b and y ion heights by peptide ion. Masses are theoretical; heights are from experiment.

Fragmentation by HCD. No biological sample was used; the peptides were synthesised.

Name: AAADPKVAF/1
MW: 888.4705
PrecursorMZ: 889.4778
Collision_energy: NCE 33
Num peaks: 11
143.08 9 b2+
214.12 5 b3+
237.12 3 y2+
329.15 19 b4+
336.19 3 y3+
426.20 11 b5+
464.29 12 y4+
554.29 20 b6+
561.34 100 y5+
653.36 73 b7+
724.40 34 b8+

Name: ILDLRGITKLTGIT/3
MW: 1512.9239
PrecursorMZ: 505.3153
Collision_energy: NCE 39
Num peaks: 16
120.07 100 y1+
227.18 32 b2+
233.15 28 y2+
290.17 11 y3+
342.20 15 b3+
391.22 11 y4+
505.82 31 b9++
562.36 16 b10++
586.87 66 y11++
632.40 16 y6+
641.40 14 b12++
644.39 33 y12++
668.41 36 b6+
700.93 34 y13++
882.54 13 b8+
1010.64 33 b9+

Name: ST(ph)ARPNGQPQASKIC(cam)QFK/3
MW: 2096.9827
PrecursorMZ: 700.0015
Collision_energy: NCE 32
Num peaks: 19
147.11 16 y1+
294.18 13 y2+
412.23 5 y6++
455.74 10 y7++
491.26 9 y8++
496.19 6 b4+
555.29 5 y9++
582.27 23 y4+
603.82 100 y10++
695.35 35 y5+
696.36 11 y12++
801.91 9 y14++
823.45 18 y6+
892.37 21 b8+
910.48 48 y7+
915.48 3 y16++
981.52 63 y8+
1109.58 12 y9+
1206.63 36 y10+

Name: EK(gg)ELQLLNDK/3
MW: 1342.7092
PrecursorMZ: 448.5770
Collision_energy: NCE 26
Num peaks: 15
147.11 26 y1+
245.14 5 y4++
262.14 11 y2+
301.68 8 y5++
307.66 3 b4++
371.69 6 b5++
372.19 8 b2+
376.18 38 y3+
489.27 85 y4+
501.23 29 b3+
602.35 100 y5+
614.31 14 b4+
730.41 12 y6+
742.37 16 b5+
855.46 5 b6+

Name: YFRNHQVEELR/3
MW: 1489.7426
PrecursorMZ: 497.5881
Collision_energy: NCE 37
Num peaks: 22
175.12 59 y1+
288.20 100 y2+
311.14 3 b2+
359.67 47 b5++
417.25 34 y3+
423.70 42 b6++
455.74 4 y7++
467.24 16 b3+
473.24 4 b7++
512.76 2 y8++
537.76 4 b8++
546.29 70 y4+
581.28 23 b4+
590.81 11 y9++
602.28 2 b9++
645.36 72 y5+
664.35 23 y10++
718.34 48 b5+
773.42 19 y6+
846.40 4 b6+
910.47 2 y7+
1024.52 2 y8+

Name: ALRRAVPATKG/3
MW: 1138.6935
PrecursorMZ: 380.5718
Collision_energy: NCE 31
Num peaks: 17
185.13 2 b2+
204.13 17 y2+
237.14 5 y5++
249.17 8 b4++
284.69 7 b5++
305.18 4 y3+
334.22 41 b6++
341.23 2 b3+
376.22 2 y4+
382.75 17 b7++
418.27 100 b8++
468.79 91 b9++
473.27 10 y5+
532.84 5 b10++
568.37 1 b5+
667.44 2 b6+
835.53 2 b8+

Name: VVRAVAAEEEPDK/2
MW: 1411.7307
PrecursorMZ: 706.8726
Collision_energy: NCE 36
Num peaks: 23
147.11 29 y1+
199.14 3 b2+
262.14 27 y2+
355.25 7 b3+
359.19 100 y3+
398.74 2 b8++
426.28 3 b4+
463.26 1 b9++
488.24 7 y4+
525.35 6 b5+
596.39 9 b6+
607.80 1 y11++
617.28 4 y5+
667.42 14 b7+
746.32 2 y6+
796.47 32 b8+
817.36 2 y7+
888.39 5 y8+
925.51 43 b9+
987.46 2 y9+
1054.55 72 b10+
1058.50 3 y10+
1266.63 14 b12+

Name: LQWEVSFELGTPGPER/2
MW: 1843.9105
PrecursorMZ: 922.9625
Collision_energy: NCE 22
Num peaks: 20
175.12 5 y1+
242.15 25 b2+
428.23 17 b3+
555.29 100 y5+
557.27 26 b4+
656.34 52 y6+
713.36 52 y7+
743.37 7 b6+
802.39 36 y14++
826.44 35 y8+
890.44 10 b7+
955.48 21 y9+
1019.48 21 b8+
1102.55 19 y10+
1132.57 22 b9+
1189.58 94 y11+
1288.65 31 y12+
1290.64 39 b11+
1417.70 8 y13+
1603.78 32 y14+

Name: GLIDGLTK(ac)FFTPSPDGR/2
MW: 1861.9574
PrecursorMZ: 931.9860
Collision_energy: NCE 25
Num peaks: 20
171.11 5 b2+
232.14 17 y2+
284.20 3 b3+
444.22 23 y4+
456.25 12 b5+
531.25 4 y5+
569.33 10 b6+
628.30 100 y6+
670.38 6 b7+
729.35 55 y7+
840.48 6 b8+
846.93 11 y15++
876.42 43 y8+
987.55 14 b9+
1023.49 44 y9+
1134.62 15 b10+
1193.59 31 y10+
1235.67 18 b11+
1294.64 43 y11+
1579.78 11 y14+

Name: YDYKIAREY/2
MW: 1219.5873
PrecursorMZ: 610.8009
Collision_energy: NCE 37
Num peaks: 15
182.08 7 y1+
279.10 19 b2+
311.12 1 y2+
390.22 8 y6++
442.16 1 b3+
467.22 7 y3+
471.76 3 y7++
520.26 2 b8++
529.27 4 y8++
538.26 44 y4+
651.35 100 y5+
683.34 1 b5+
779.44 50 y6+
942.50 27 y7+
1057.53 13 y8+

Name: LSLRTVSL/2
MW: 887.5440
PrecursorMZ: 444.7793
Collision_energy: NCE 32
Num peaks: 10
132.10 39 y1+
201.12 24 b2+
219.13 41 y2+
470.31 10 b4+
571.36 19 b5+
575.35 16 y5+
670.42 31 b6+
688.44 54 y6+
757.46 34 b7+
775.47 100 y7+

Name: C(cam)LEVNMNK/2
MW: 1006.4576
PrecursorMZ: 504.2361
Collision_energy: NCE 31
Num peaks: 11
147.11 16 y1+
261.16 22 y2+
274.12 32 b2+
392.20 12 y3+
403.16 26 b3+
506.24 28 y4+
605.31 36 y5+
616.28 4 b5+
734.35 100 y6+
747.32 5 b6+
847.43 17 y7+

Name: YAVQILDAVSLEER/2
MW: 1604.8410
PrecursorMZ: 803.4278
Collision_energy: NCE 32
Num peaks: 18
175.12 7 y1+
235.11 49 b2+
304.16 11 y2+
334.18 16 b3+
433.20 6 y3+
462.23 19 b4+
546.29 6 y4+
575.32 9 b5+
633.32 31 y5+
688.40 2 b6+
732.39 18 y6+
803.43 43 y7+
874.47 1 b8+
918.45 63 y8+
1031.54 100 y9+
1144.62 57 y10+
1272.68 27 y11+
1371.75 4 y12+